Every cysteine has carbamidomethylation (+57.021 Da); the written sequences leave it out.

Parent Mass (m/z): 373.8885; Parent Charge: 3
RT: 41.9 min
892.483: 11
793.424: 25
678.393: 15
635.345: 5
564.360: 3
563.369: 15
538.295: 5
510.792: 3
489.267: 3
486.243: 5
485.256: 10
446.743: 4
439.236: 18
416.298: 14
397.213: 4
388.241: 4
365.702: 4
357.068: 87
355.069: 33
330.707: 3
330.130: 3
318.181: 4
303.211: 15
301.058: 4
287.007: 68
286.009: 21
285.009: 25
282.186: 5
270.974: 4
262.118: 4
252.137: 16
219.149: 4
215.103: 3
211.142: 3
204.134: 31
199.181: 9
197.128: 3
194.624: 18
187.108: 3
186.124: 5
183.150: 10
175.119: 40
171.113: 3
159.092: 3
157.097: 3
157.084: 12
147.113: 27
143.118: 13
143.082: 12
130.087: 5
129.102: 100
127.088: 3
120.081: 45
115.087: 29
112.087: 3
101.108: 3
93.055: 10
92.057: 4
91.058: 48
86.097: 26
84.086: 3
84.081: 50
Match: VKVDDFLKR
Estimated confidence: very high, 99%
Monoisotopic mass: 1118.6448 Da
Intensity explained: 29%
Measured neutral mass: 1118.644 Da
Fragment matches:
m/z 175.119: y1
m/z 303.211: y2
m/z 416.298: y3
m/z 563.369: y4
m/z 282.186: y4^2+
m/z 678.393: y5
m/z 793.424: y6
m/z 397.213: y6^2+
m/z 892.483: y7
m/z 446.743: y7^2+
m/z 510.792: y8^2+
m/z 211.142: b2-NH3
m/z 330.130: int. VDD
m/z 84.081: imm(K-NH3)
m/z 86.097: imm(L/I)
m/z 101.108: imm(K)
m/z 112.087: imm(R-NH3)
m/z 120.081: imm(F)

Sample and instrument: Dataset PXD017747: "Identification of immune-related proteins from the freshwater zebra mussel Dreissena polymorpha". Sample origin: Dreissena polymorpha. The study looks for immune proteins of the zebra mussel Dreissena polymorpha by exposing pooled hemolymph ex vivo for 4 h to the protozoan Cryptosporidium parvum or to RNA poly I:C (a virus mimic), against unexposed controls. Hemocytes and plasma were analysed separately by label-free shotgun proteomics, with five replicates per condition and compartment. enzyme=trypsin. What were the spectra measured on? Q Exactive HF.